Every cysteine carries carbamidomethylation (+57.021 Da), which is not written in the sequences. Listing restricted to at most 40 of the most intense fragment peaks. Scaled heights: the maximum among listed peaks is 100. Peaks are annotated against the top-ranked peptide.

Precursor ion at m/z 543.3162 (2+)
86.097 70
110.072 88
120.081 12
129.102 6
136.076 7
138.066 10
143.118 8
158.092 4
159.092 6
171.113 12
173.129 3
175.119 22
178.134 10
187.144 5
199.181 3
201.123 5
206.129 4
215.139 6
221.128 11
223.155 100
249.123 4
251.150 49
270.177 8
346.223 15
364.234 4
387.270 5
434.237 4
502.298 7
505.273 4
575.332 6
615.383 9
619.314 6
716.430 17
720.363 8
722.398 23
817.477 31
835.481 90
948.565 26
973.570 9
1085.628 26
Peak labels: y(1) (175.12), y(4) (575.33), y(5) (722.40), y(6) (835.48), y(7) (948.57), b(2) (251.15), b(3) (364.23), y(1)-NH3 (158.09), y(6)-H2O (817.48), b(3)-H2O (346.22), a(2) (223.16), prec (1085.63), TL-CO internal (187.14), TL internal (215.14), imm(L/I) (86.10), imm(H) (110.07), imm(F) (120.08), imm(W) (159.09)
Proposed peptide: HIIFWTLR [0.99]
Modified residues: none; Elemental formula: C54H80N14O10; Calculated monoisotopic mass: 1084.6182 Da; Backbone bonds with an ion: 5 of 7; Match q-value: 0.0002; Source protein: Echinoderm microtubule-associated protein-like 6 (NEMVEDRAFT_v1g83511, A7RIZ6); Species: Nematostella vectensis; Measured neutral mass: 1084.618 Da; Residues whose order the peaks leave open: W5-L7

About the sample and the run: Origin (species): Nematostella vectensis. The proteins underwent trypsin digestion. Spectra were acquired on Q Exactive. Fragment peaks have been charge-reduced to 1+ wherever their charge could be determined.